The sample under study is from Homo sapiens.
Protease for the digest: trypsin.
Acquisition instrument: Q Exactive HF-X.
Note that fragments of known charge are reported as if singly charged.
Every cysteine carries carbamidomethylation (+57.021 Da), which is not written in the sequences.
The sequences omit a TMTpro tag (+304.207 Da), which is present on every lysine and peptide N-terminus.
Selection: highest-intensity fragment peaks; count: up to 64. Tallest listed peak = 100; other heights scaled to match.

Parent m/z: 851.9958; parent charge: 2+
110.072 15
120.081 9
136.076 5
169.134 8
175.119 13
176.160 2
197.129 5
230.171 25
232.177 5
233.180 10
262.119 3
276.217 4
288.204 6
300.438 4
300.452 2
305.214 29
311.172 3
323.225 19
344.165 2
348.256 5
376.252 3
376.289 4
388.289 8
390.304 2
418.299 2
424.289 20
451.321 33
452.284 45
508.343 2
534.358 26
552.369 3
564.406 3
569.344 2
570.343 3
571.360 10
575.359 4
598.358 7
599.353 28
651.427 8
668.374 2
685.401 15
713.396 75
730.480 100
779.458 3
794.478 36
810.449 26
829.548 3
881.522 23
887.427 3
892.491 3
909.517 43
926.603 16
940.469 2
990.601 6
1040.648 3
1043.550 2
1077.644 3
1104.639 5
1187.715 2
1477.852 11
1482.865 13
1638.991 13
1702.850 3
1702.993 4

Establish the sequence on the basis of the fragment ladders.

Charge 2+ and m/z 851.9958 put the neutral mass of the precursor at 1701.977 Da.

y series from the C-terminal end, starting value H2O + H+ (19.018):
y1 451.321: +432.303 = K(+304.21)
y2 598.358: +147.037 = M(+15.99)
y4 794.478: +196.120 = a gap consistent with P + V
y6 990.601: +196.123 = a gap consistent with P + V
y7 1104.639: +114.038 = N
Going from the last y ion to the whole peptide (MH+): 598.35 = possibly F + F, after taking off the terminal +304.21

b series, read from the N-terminus, starting from a proton (1.007):
b1 452.284: +451.277 = F with the terminal +304.21
b2 599.353: +147.069 = F
b3 713.396: +114.043 = N
b4 810.449: +97.053 = P
b5 909.517: +99.068 = V

Putting the steps together: FFNPV<196.120>M(ox)K. This is not a full sequence.

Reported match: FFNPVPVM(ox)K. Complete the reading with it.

196.120 = PV (calculated 196.121)
Total: 1701.977 Da calculated, 1701.977 Da from the precursor.

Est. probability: 0.99
Identified fragments:
ion	m/z
imm. F	120.081
internal-PV-CO	169.134
internal-PV	197.129
internal-FN	262.119
cleaved tag	305.214
internal-NPV	311.172
internal-PVM(ox)	344.165
a1	424.289
y1	451.321
b1	452.284
y2-CH4SO	534.358
a2	571.360
y2	598.358
b2	599.353
a3	685.401
b3	713.396
y4-CH4SO	730.480
y4	794.478
b4	810.449
y5-CH4SO	829.548
a5	881.522
b5-NH3	892.491
b5	909.517
y6-CH4SO	926.603
y6	990.601
y7-CH4SO	1040.648
y7	1104.639
y8-CH4SO	1187.715
precursor	1702.993